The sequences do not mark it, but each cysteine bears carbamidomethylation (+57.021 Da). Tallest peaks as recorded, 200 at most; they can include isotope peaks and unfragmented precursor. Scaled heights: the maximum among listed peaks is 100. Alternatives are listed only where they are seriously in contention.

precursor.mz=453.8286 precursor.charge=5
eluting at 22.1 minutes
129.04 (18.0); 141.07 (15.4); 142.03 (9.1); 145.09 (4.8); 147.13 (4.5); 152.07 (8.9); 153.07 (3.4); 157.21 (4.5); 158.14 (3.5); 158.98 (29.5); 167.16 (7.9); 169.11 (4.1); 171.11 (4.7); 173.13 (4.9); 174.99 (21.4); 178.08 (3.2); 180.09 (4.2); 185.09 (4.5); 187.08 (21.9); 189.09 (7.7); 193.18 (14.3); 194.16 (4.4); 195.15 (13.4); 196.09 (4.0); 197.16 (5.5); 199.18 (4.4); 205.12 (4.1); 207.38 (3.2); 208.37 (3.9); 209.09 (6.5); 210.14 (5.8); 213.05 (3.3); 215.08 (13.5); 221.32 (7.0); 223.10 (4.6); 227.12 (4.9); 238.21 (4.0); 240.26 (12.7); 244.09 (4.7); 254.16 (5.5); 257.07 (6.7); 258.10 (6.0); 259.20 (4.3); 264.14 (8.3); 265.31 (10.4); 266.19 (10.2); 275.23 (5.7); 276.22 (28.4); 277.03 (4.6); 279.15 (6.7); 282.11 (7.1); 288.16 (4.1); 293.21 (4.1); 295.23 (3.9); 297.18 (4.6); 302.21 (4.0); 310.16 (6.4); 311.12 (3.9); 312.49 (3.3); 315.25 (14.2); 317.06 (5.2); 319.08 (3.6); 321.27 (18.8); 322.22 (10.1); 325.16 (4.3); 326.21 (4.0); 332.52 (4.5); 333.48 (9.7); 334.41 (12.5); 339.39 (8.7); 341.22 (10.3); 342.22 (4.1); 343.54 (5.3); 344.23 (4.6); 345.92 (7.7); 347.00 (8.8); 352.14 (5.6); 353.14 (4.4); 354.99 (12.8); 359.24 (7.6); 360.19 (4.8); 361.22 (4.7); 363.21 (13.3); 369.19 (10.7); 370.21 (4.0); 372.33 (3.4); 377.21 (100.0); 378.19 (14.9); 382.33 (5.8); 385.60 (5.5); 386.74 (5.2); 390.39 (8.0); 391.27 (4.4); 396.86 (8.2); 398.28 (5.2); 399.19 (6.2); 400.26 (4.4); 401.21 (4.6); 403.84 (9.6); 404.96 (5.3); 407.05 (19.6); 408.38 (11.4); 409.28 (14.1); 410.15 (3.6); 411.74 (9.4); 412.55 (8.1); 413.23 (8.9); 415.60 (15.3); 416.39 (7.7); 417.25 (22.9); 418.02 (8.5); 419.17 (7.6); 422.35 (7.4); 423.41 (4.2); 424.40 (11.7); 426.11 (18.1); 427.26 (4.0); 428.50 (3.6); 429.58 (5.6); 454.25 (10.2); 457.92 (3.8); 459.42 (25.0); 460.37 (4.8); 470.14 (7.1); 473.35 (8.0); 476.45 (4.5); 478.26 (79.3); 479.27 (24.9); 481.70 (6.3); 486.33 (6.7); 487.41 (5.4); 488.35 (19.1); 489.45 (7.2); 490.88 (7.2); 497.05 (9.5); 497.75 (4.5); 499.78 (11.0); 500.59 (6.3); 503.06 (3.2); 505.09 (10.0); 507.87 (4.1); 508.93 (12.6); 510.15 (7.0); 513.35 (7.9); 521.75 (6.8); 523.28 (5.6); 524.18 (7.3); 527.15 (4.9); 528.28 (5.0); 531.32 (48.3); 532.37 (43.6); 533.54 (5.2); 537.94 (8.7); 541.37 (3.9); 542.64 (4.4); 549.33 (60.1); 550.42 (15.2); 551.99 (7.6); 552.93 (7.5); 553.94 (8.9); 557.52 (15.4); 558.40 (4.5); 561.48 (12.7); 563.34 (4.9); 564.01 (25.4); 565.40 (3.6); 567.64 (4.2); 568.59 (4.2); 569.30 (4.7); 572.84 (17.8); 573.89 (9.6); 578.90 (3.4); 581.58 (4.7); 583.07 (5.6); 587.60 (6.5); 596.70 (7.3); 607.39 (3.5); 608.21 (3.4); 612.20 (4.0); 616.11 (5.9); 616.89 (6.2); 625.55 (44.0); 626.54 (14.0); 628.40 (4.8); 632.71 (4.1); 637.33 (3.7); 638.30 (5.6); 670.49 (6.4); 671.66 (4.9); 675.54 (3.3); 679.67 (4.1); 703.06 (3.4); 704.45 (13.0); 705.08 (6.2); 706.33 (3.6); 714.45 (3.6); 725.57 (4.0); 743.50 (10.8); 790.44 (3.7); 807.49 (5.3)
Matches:
  GEKELLIGNEKVSSGHATTTR with a calcium ion in place of two protons (+37.947 Da); the site is not settled (probable, 90%)
Fragment annotation: b2+ = 187.08; y2+ = 276.22; b3+ = 315.25; y3+ = 377.21; y3+ isotope = 378.19; y4+ = 478.26; y4+ isotope = 479.27; y10++ = 508.93; y5-H2O+ = 531.32; y5+ = 549.33; y5+ isotope = 550.42; b10++ = 561.48; y11++ = 572.84; b11++ = 625.55; y7+ = 743.50

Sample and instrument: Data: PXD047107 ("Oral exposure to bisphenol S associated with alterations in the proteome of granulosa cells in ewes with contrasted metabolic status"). This one is from Ovis aries. Digestion was done with trypsin. Acquisition was done on LTQ Orbitrap Velos. Fragment masses are of low resolution, good to about 0.5 m/z.